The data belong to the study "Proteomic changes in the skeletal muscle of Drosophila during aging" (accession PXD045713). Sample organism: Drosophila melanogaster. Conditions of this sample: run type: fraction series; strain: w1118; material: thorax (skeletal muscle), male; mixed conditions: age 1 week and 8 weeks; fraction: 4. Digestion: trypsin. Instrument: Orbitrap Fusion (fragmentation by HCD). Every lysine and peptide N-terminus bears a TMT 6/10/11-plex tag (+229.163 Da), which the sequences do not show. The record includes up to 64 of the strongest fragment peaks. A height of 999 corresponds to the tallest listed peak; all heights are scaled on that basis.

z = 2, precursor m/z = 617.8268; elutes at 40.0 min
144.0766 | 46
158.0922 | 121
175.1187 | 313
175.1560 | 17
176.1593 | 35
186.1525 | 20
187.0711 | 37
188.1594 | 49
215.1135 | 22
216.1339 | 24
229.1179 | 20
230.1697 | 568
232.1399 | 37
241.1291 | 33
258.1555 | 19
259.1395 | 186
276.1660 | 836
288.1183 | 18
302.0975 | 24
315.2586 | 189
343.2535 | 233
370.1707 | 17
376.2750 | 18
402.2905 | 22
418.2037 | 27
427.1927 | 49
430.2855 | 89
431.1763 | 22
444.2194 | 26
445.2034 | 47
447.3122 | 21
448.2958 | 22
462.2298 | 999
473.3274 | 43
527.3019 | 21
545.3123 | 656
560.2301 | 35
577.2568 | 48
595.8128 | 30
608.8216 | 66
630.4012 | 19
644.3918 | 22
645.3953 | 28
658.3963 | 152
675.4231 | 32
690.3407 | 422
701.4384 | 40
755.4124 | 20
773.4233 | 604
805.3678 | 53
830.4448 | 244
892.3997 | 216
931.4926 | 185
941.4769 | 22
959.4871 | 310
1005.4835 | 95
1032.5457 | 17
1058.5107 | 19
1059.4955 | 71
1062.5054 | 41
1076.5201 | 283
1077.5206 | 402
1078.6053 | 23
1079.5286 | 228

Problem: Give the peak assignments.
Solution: {"y1-NH3+": 158.0922, "y1+": 175.1187, "internal-GE": 187.0711, "internal-DL": 229.1179, "cleaved tag": 230.1697, "y2-H2O+": 258.1555, "y2-NH3+": 259.1395, "y2+": 276.1660, "internal-GET": 288.1183, "internal-DGE": 302.0975, "a1+": 315.2586, "b1+": 343.2535, "a2+": 402.2905, "b2+": 430.2855, "internal-SDLD": 431.1763, "y4-H2O+": 444.2194, "y4-NH3+": 445.2034, "y4+": 462.2298, "b3-H2O+": 527.3019, "b3+": 545.3123, "y5-NH3+": 560.2301, "y5+": 577.2568, "precursor-H2O++": 608.8216, "a4+": 630.4012, "b4+": 658.3963, "y6+": 690.3407, "b5-H2O+": 755.4124, "b5+": 773.4233, "y7+": 805.3678, "b6+": 830.4448, "y8+": 892.3997, "a7+": 931.4926, "b7-H2O+": 941.4769, "b7+": 959.4871}

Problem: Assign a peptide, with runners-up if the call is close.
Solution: LSDLDGETR
Estimated probability: 0.99

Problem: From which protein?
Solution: Nuclear migration protein nudC (nudC, Q9VVA6), residues 277 to 285.

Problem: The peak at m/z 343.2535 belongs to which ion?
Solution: m/z 343.2535 is due to b1+, that is, the first residue (L), charge 1+.

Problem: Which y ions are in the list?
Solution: y1, y2, y4, y5, y6, y7 and y8.

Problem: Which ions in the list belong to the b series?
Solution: b1, b2, b3, b4, b5, b6 and b7.